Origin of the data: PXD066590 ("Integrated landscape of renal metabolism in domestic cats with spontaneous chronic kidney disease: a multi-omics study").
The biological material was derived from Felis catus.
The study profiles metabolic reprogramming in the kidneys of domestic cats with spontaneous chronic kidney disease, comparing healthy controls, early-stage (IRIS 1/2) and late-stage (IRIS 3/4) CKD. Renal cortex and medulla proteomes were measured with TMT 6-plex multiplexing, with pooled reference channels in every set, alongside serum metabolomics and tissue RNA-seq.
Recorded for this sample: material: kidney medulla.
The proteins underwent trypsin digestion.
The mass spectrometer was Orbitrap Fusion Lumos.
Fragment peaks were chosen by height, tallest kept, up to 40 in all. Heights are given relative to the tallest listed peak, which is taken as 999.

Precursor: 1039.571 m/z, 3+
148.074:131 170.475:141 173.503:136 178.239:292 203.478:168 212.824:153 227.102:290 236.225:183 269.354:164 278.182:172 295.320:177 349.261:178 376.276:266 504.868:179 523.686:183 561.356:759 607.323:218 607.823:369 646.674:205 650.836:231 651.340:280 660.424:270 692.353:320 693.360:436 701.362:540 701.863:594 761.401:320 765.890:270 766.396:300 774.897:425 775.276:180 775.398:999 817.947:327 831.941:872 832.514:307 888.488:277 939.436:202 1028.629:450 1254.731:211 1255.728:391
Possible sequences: no peptide assigned